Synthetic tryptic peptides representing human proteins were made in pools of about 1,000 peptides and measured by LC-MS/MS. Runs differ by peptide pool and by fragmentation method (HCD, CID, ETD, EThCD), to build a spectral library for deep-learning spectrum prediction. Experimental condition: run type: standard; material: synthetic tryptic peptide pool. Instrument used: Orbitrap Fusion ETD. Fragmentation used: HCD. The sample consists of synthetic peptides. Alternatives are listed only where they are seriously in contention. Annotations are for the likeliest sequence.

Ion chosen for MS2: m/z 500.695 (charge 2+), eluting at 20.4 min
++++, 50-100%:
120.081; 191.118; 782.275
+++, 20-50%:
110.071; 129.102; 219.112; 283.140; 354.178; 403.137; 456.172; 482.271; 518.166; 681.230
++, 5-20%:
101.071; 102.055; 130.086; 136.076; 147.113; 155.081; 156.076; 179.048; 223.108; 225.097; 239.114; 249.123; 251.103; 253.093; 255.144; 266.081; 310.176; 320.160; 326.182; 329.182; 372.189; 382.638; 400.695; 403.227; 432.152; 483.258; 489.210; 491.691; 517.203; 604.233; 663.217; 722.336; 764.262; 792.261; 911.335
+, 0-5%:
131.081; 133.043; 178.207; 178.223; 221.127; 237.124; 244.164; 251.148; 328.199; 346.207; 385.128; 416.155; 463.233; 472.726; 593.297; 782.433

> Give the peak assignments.
  179.048 y1
  266.081 y2
  403.137 y3
  518.166 y4
  681.230 y5
  782.275 y6
  219.112 b2
  320.160 b3
  385.128 y3-H2O
  663.217 y5-H2O
  764.262 y6-H2O
  382.638 y6-H2O²⁺
  911.335 y7-H2O
  456.172 y7-H2O²⁺
  191.118 a2
  491.691 precursor-H2O²⁺
  221.127 int. FT-CO
  225.097 int. HS
  249.123 int. FT
  253.093 int. DH
  416.155 int. YDH
  517.203 int. TYDH
  110.071 immonium H
  120.081 immonium F
  133.043 immonium C(cam)
  136.076 immonium Y

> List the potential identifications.
AFTYDHSC[Carbamidomethyl]
Certainty: 99%